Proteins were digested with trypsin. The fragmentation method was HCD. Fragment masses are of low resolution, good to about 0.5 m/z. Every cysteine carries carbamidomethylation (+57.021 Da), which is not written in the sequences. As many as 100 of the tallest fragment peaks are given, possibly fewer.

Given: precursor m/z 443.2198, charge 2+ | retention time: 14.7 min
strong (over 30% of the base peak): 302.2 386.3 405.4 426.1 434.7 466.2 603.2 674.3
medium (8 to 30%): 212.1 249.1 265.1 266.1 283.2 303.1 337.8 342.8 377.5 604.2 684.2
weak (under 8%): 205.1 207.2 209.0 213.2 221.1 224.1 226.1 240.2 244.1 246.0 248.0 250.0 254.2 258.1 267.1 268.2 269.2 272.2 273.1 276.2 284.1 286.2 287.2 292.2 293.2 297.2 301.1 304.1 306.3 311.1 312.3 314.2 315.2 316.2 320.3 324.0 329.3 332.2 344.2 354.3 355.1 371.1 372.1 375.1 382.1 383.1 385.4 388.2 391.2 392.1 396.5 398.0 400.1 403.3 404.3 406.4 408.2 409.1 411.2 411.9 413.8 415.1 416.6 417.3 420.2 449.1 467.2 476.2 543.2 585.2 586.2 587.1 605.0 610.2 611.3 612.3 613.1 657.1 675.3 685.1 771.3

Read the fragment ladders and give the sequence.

The neutral mass of the precursor (m/z 443.2198, 2+) is 884.425 Da.

Beginning at water plus a proton (19.018), read the y ions from the C-terminus:
y2 303.1: +284.1 = a gap, perhaps F + H, or H + M(+15.99), or K/Q + R
y3 466.2: +163.1 = Y
y4 603.2: +137.0 = H
y5 674.3: +71.1 = A
y6 771.3: +97.0 = P
From the last y ion to the intact peptide (MH+): 114.1 = N

b-ion ladder, read starting at the N-terminus, from a single proton (1.007):
b2 212.1: +211.1 = a gap, perhaps N + P
b3 283.2: +71.1 = A
b4 420.2: +137.0 = H
Difference between MH+ less water and the last b ion: 447.2 = an unassigned stretch

Sequence with mass gaps: NPAHY[gap 284.1].

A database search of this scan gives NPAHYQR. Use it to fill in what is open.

Gap 284.1 -> QR (284.160)
Total: 884.425 Da calculated, 884.425 Da from the precursor.

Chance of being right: 99%
Fragment assignments:
212.1 b2
265.1 b3-H2O
266.1 b3-NH3
283.2 b3
302.2 y4²⁺
303.1 y2
337.8 y5²⁺
386.3 y6²⁺
392.1 a4
420.2 b4
466.2 y3
467.2 y3 isotope
586.2 y4-NH3
587.1 y4-NH3 isotope
603.2 y4
604.2 y4 isotope
674.3 y5
675.3 y5 isotope
771.3 y6